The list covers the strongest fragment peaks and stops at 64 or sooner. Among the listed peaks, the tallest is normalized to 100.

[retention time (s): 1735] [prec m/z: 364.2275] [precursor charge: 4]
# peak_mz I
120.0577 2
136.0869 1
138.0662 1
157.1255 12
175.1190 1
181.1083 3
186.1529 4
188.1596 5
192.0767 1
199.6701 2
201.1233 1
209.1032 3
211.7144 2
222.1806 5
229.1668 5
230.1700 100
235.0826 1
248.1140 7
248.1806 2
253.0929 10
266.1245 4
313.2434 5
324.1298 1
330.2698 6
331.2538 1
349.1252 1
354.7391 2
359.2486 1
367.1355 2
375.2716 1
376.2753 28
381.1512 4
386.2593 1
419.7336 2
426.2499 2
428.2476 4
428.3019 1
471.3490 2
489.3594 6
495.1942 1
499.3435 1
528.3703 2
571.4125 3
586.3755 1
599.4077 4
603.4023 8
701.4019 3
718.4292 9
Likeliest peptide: [TMT6plex]-KLGAHDNLK[TMT6plex] (60%); else K[TMT6plex]LGAHDNLK[TMT6plex] (35%)
Same sequence; the site is what is uncertain.
Source protein: Fatty acid-binding protein, intestinal (Fabp2, P55050)
Position in protein: 30-38
Species: Mus musculus
Precursor neutral mass: 1452.881 Da
Peak labels for the first candidate: 376.2753 (y1), 489.3594 (y2), 603.4023 (y3), 718.4292 (y4), 428.2476 (y5++), 471.3490 (b2), 528.3703 (b3), 599.4077 (b4), 426.2499 (b6++), 359.2486 (y1-NH3), 586.3755 (y3-NH3), 701.4019 (y4-NH3), 419.7336 (y5-NH3++), 330.2698 (a1), 571.4125 (a4), 266.1245 (GAH internal), 324.1298 (AHD internal), 367.1355 (HDN internal), 381.1512 (GAHD internal), 230.1700 (intact tag)

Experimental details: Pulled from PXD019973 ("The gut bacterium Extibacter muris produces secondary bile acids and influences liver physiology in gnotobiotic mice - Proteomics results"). Species: Mus musculus. Sample conditions: material: liver. For digestion, trypsin was used. Acquisition instrument: Q Exactive HF.